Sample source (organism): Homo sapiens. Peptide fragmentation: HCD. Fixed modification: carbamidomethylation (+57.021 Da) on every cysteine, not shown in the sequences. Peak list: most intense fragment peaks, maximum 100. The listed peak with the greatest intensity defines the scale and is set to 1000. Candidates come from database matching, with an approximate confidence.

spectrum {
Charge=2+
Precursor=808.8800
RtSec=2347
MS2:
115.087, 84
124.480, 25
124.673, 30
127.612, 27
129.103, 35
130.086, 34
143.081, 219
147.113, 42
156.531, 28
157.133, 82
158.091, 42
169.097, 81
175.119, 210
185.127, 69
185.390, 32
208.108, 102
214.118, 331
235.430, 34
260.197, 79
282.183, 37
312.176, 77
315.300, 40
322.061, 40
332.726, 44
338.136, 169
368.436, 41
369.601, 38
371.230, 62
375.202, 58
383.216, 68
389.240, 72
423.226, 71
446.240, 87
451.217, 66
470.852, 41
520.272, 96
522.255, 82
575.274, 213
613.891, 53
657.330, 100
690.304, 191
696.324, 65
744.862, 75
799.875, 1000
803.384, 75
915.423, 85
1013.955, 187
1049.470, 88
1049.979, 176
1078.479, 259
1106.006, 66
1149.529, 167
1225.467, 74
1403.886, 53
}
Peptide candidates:
  QPELAYEEHHAHR (0.99)
Modified residues: none
Calculated monoisotopic mass: 1615.7492 Da
Intensity explained: 49%
Cleavages seen: 10 of 12
From protein: Xaa-Arg dipeptidase (PM20D2, Q8IYS1)
Protein positions: 48-60
Species: Homo sapiens
Stretches of unproven order: E3-L4
Fragment annotation: internal-LA-CO at 157.133 | y1-NH3 at 158.091 | y1 at 175.119 | internal-LA at 185.127 | b2-H2O at 208.108 | y2 at 312.176 | b3-NH3 at 338.136 | y3 at 383.216 | b4-NH3 at 451.217 | y4 at 520.272 | b5-NH3 at 522.255 | y5 at 657.330 | y11(2+) at 696.324 | y12(2+) at 744.862 | p-H2O(2+) at 799.875 | y7 at 915.423 | y8 at 1078.479 | y9 at 1149.529